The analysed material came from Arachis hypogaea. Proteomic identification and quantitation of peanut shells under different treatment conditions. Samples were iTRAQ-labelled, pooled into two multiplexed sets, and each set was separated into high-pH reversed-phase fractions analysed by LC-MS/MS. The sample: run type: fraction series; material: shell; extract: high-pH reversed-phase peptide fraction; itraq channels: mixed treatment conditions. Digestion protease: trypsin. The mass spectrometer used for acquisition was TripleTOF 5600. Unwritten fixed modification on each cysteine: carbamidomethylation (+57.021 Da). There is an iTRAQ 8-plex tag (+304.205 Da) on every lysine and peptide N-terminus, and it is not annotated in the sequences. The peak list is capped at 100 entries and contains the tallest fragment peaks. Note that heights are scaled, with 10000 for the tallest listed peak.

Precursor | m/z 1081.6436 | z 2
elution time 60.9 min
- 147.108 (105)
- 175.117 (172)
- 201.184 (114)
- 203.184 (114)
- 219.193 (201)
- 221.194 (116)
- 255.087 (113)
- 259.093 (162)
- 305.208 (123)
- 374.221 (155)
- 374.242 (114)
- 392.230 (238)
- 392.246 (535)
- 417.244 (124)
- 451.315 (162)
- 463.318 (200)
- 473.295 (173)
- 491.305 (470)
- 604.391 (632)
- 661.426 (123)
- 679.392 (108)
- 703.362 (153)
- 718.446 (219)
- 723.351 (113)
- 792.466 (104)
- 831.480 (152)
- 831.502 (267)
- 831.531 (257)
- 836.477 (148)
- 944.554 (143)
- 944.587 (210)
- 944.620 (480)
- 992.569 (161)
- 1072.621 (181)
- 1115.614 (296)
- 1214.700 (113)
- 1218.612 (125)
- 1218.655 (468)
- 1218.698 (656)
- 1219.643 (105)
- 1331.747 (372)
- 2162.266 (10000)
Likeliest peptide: SVLGGLLPESLLYVLER
Est. probability: 0.99
Calculated monoisotopic mass: 2161.2665 Da | Mass error: +2.8 ppm | Share of listed intensity explained: 80% | Bonds covered: 11 of 16 | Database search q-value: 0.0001 | Observed mass: 2161.273 Da | Residues whose order the peaks leave open: P8-E9, S10-L11, L12-V14, L15-E16
Assigned peaks:
175.117	y1+
417.244	y3+
792.466	y6+
992.569	y8+
1218.655	y10+
1331.747	y11+
836.477	y15++
392.246	b1+
491.305	b2+
604.391	b3+
661.426	b4+
718.446	b5+
831.531	b6+
944.620	b7+
473.295	b2-H2O+
463.318	a2+
1072.621	prec-H2O++
2162.266	prec+
703.362	int(PESLLY)
305.208	intact tag